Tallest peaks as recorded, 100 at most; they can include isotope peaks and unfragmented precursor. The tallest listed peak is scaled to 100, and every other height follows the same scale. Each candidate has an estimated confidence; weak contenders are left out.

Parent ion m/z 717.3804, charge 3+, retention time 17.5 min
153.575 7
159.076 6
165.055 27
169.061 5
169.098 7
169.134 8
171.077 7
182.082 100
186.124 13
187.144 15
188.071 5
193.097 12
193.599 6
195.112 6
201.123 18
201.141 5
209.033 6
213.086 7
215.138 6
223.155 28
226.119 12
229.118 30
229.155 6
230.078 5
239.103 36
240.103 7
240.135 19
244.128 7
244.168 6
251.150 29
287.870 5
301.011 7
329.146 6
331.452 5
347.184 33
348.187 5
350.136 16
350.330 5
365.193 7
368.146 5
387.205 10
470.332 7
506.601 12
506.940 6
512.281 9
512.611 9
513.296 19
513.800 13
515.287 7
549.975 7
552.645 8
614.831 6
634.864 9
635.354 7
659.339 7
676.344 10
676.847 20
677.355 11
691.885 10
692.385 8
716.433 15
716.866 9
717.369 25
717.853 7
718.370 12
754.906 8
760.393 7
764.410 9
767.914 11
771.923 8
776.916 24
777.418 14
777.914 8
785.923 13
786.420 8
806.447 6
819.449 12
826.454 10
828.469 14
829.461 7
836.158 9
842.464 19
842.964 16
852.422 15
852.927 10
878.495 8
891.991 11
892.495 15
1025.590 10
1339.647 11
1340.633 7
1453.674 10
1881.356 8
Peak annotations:
ion	m/z
y1	182.08
y2	239.10
y3	368.15
b9	1025.59
b9^2	513.30
b11^2	634.86
b12^2	691.89
b14^2	785.92
b15^2	842.46
b16^2	891.99
y3-H2O	350.14
b14-H2O^2	776.92
b9^2+i	513.80
b12^2+i	692.39
b14-H2O^2+i	777.42
b14-H2O^2+2i	777.91
b14^2+i	786.42
b15^2+i	842.96
b16^2+i	892.50
Interpretation: GRAK(fo)RVTIDKDNSTIVEGY, very weak, 15%; else (fo)-GRAKRVTIDKDNSTIVEGY, very weak, 15%
Observed mass: 2149.119 Da

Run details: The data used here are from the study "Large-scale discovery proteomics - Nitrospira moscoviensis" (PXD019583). Organism of origin: Nitrospira moscoviensis. Conditions of this sample: strain: M-1; genome: NZ_CP011801.1; material: cells; medium: NOB mineral salts medium with nitrite; setting: membrane bioreactor, steady state; extract: membrane protein fraction (DDM solubilised). The protein sample was treated with chymotrypsin for digestion. The instrument used was Q Exactive.